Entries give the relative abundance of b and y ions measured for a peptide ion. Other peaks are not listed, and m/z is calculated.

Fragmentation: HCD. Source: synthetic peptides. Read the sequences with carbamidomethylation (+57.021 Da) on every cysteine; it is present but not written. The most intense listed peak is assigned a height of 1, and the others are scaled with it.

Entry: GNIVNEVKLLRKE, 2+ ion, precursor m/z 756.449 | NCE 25
285.156,0.33(b3) 614.375,0.33(y10(2+)) 682.922,1.00(b12(2+))
1128.674,0.67(y9)

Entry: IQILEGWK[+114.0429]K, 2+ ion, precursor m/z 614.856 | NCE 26
147.113,0.08(y1) 242.150,0.88(b2) 355.234,0.37(b3)
389.251,0.08(y2) 468.318,0.07(b4) 558.314,0.16(y8(2+))
575.330,0.05(y3) 632.351,0.25(y4) 761.394,0.39(y5)
874.478,0.64(y6) 987.562,1.00(y7) 1115.621,0.05(y8)

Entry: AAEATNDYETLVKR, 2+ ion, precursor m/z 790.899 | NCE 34
143.081,0.96(b2) 175.119,0.62(y1) 272.124,0.83(b3)
303.214,0.27(y2) 343.161,0.18(b4) 402.282,0.27(y3)
444.209,0.05(b5) 512.277,0.03(y8(2+)) 515.366,0.19(y4)
569.299,0.05(y9(2+)) 616.414,0.50(y5) 619.822,0.14(y10(2+))
655.341,0.14(y11(2+)) 719.862,0.05(y12(2+)) 745.457,0.49(y6)
908.520,1.00(y7) 1023.547,0.63(y8) 1137.590,0.91(y9)
1238.638,0.97(y10) 1309.675,0.49(y11) 1438.717,0.12(y12)

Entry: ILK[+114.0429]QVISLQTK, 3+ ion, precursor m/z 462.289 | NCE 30
147.113,0.08(y1) 227.175,0.15(b2) 248.160,0.16(y2)
299.190,0.05(b4(2+)) 345.213,0.02(y6(2+)) 348.724,0.03(b5(2+))
376.219,0.13(y3) 469.313,0.06(b3) 489.303,0.12(y4)
576.335,1.00(y5) 579.846,0.06(y9(2+)) 597.372,0.12(b4)
636.388,0.04(y10(2+)) 689.419,0.26(y6) 696.440,0.27(b5)
788.488,0.07(y7) 916.546,0.03(y8)